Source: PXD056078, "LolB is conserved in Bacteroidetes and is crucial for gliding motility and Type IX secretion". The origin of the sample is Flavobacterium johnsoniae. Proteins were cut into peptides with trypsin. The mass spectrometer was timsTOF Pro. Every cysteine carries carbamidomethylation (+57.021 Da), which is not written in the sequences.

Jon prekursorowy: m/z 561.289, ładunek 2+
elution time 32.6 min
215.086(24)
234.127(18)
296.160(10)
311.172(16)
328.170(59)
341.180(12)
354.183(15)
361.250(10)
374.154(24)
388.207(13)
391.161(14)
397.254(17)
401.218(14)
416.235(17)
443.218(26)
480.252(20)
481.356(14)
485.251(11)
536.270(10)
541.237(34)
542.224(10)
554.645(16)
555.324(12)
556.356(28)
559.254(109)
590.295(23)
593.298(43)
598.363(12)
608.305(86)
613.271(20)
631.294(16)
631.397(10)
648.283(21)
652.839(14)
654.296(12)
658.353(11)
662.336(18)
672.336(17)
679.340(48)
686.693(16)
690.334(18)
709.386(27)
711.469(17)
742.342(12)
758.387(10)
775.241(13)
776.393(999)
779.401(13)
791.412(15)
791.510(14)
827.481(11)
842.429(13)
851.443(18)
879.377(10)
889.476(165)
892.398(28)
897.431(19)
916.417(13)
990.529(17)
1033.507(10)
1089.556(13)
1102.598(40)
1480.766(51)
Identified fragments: y4 = 480.252, y5 +Q = 608.305, y6 +A = 679.340, y7 +P = 776.393, y8 +I = 889.476, y9 +T = 990.529, y5-H2O = 590.295, y7-H2O = 758.387, b2-H2O = 215.086, b3-H2O = 328.170, int. QFD = 391.161, int. PAQFD = 559.254
Rank 1: MTIPAQFDAK (confident, 99%)
Mods: none
Elemental formula: C50H80N12O15S
Explained intensity: 64%
Cleavages seen: 6 of 9
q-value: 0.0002
From protein: Valine--tRNA ligase (valS, A0A1M5NIA2)
Position in protein: 1-10
Species: Flavobacterium johnsoniae